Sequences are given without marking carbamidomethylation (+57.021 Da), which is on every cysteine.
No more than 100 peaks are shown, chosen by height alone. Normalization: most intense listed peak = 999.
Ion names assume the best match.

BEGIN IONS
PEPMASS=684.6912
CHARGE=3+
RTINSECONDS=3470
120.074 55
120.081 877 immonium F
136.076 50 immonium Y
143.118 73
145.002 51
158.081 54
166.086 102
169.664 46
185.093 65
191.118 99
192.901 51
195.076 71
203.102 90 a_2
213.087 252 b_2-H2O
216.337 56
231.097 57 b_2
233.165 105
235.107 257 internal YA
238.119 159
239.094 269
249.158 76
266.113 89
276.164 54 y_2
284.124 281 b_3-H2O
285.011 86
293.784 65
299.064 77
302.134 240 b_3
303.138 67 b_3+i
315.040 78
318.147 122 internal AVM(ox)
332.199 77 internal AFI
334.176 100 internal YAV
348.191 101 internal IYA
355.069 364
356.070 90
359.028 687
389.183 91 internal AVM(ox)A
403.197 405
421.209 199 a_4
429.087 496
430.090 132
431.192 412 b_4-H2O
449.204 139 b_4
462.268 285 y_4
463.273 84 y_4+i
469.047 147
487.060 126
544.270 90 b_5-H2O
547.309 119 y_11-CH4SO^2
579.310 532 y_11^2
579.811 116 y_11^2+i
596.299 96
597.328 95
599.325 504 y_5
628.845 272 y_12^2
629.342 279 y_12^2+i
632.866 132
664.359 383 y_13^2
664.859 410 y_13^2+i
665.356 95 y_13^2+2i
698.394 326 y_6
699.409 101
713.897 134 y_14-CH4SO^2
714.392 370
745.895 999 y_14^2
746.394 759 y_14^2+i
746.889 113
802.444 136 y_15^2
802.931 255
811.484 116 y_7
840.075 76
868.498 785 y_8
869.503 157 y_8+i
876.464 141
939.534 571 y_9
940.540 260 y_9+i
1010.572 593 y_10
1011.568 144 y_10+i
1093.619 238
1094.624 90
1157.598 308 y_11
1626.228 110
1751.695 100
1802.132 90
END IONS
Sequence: ETAFIYAVM(ox)AAGLVHSVTR
Estimated confidence: 0.99
Error: +0.4 ppm; Share of listed intensity explained: 66%; Organism: Homo sapiens; Neutral mass: 2051.052 Da; Order taken from the database: E1-T2, S16-V17, T18-R19

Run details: The sample is from Homo sapiens. Digestion protease: trypsin. These are HCD spectra.